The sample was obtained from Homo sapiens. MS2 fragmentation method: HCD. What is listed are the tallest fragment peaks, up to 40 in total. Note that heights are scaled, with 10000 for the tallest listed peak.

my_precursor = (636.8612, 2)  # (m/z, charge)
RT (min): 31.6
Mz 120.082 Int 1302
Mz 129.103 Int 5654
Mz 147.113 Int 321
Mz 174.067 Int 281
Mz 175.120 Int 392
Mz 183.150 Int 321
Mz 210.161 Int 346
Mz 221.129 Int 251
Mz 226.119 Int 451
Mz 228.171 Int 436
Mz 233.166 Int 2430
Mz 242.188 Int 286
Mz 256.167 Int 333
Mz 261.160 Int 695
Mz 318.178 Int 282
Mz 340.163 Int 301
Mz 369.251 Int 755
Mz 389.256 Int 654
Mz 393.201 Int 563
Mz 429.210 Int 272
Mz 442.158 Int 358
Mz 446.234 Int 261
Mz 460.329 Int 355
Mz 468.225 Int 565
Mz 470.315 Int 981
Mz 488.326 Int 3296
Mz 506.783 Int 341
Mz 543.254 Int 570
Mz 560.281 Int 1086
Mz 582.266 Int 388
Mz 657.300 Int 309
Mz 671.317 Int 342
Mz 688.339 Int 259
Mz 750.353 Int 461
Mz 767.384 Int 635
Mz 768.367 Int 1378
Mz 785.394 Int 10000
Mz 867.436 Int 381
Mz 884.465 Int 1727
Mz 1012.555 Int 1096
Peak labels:
147.113 y1 +K
318.178 y3 +NG
446.234 y4 +Q
560.281 y5 +N
688.339 y6 +Q
785.394 y7 +P
393.201 y7²⁺
884.465 y8 +V
1012.555 y9 +K
506.783 y9²⁺
261.160 b2 +FI
389.256 b3 +K
488.326 b4 +V
129.103 y1-H2O
429.210 y4-NH3
543.254 y5-NH3
671.317 y6-NH3
768.367 y7-NH3
867.436 y8-NH3
470.315 b4-H2O
233.166 a2
460.329 a4
226.119 internal PQ
228.171 internal KV
242.188 internal IK
340.163 internal PQN
468.225 internal PQNQ
582.266 internal PQNQN
120.082 F immonium
Rank 1: FIKVPQNQNGK (0.99)
Formula: C57H93N17O16 | Residues the ladder does not order: F1-I2, N9-G10